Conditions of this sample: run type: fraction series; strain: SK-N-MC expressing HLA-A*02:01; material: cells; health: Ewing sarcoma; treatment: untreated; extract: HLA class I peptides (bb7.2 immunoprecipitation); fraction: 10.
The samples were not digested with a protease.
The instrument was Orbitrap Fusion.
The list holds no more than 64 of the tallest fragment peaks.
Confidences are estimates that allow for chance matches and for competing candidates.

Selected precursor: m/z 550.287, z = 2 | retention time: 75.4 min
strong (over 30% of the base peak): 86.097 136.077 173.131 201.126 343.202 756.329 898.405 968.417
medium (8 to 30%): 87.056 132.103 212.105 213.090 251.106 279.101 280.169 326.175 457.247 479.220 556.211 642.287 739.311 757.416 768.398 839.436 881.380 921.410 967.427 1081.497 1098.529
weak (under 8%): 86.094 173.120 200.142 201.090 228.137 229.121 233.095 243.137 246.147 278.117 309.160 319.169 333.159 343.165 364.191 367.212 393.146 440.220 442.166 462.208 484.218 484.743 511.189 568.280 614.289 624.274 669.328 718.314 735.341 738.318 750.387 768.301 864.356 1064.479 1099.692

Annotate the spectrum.
y_1 +I = 132.103, y_8 = 757.416, b_2 +NL = 228.137, b_3 +D = 343.165, b_4 +P = 440.220, b_6 +GA = 568.280, b_7 +T = 669.328, b_8 +V = 768.398, b_9 +A = 839.436, y_2-H2O = 243.137, b_8-H2O = 750.387, a_1 = 87.056, a_2 = 200.142, immonium L/I = 86.097

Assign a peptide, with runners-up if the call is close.
1. NLDPGATVAEI (99%)
Likely also present: SLYDYNPNL, 2+, precursor 549.76. Ions: b_2 = 201.126, y_2 = 246.147, y_3 = 343.202, b_3 = 364.191, y_4 = 457.247, b_4 = 479.220, b_5 = 642.287, y_6 = 735.341, b_6 = 756.329, y_7 = 898.405, b_8 = 967.427